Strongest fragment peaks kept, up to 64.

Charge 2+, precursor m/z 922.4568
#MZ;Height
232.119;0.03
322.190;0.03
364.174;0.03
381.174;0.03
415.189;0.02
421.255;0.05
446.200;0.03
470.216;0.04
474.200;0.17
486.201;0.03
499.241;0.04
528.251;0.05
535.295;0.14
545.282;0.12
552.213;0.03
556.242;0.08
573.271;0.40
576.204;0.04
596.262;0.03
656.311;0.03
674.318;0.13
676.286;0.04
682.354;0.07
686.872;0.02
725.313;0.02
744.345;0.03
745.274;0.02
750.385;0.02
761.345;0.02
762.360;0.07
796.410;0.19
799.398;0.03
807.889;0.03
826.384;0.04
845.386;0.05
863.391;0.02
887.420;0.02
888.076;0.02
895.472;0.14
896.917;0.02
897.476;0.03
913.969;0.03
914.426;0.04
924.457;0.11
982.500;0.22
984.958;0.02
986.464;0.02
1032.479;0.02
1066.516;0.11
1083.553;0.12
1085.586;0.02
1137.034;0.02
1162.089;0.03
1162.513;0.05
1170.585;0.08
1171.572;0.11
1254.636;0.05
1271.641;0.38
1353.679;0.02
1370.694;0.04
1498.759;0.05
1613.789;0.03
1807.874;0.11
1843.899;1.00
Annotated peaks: 322.190 is y2 | 421.255 is y3 | 535.295 is y4 | 682.354 is y5 | 796.410 is y6 | 895.472 is y7 | 982.500 is y8 | 1083.553 is y9 | 1170.585 is y10 | 1271.641 is y11 | 1370.694 is y12 | 1498.759 is y13 | 1613.789 is y14 | 474.200 is b4 | 573.271 is b5 | 674.318 is b6 | 761.345 is b7 | 1066.516 is y9-NH3 | 1353.679 is y12-NH3 | 556.242 is b5-NH3 | 656.311 is b6-H2O | 845.386 is b8-NH3 | 1843.899 is parent
Matches:
1. MVDQVTSTSVNFNVFR	0.99
Molecular formula: C80H126N22O26S | Calculated monoisotopic mass: 1842.8934 Da | Explained intensity: 69% | Bonds covered: 13 of 15 | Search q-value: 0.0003 | Protein's organism: Flavobacterium johnsoniae | Cleavage: one end was not made by the enzyme | Order taken from the database: M1-V2, F15-R16

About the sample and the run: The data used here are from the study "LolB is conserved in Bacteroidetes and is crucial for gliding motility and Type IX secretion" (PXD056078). The sample under study is from Flavobacterium johnsoniae. Protease used: trypsin. Note that the instrument was timsTOF Pro.